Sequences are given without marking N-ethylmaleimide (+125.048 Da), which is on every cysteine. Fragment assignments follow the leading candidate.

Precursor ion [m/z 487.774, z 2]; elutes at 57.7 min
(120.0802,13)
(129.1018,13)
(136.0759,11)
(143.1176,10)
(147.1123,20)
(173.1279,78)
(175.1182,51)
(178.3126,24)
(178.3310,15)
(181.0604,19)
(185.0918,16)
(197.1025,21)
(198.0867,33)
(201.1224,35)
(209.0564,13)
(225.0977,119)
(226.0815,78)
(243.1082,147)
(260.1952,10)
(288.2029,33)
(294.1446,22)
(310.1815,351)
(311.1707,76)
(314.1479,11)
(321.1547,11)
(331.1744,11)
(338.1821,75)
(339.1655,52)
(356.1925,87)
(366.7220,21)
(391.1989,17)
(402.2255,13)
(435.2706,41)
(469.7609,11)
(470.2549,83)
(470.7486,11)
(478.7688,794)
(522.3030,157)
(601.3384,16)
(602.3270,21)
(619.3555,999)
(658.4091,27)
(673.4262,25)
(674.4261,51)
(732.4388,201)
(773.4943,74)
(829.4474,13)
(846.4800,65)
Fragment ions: 120.0802 [imm(F)] | 175.1182 [y1] | 185.0918 [PS internal] | 225.0977 [b2-H2O] | 226.0815 [b2-NH3] | 243.1082 [b2] | 288.2029 [y2] | 310.1815 [y5(2+)] | 338.1821 [b3-H2O] | 339.1655 [b3-NH3] | 356.1925 [b3] | 366.7220 [y6(2+)] | 435.2706 [y3] | 478.7688 [prec-H2O(2+)] | 522.3030 [y4] | 601.3384 [y5-H2O] | 602.3270 [y5-NH3] | 619.3555 [y5] | 732.4388 [y6] | 829.4474 [y7-NH3] | 846.4800 [y7]
Possible sequences:
1) QNLPSFLR (prob. 99%)
Mods: none
Formula: C44H71N13O12
Monoisotopic mass: 973.5345 Da
Explained intensity: 82%
Cleavages seen: 7 of 7
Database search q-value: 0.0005

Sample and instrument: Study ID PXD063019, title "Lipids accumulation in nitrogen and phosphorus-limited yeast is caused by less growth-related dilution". Species listed for the study: Yarrowia lipolytica and Rhodotorula toruloides. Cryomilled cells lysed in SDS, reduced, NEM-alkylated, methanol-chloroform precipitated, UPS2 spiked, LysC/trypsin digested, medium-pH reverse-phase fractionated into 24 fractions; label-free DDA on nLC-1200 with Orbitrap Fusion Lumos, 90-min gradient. Experimental condition: strain: IFO0880; material: cells; method: label-free data-dependent acquisition, Orbitrap Fusion Lumos. The proteins had been digested by trypsin. Precursor fragmentation: HCD.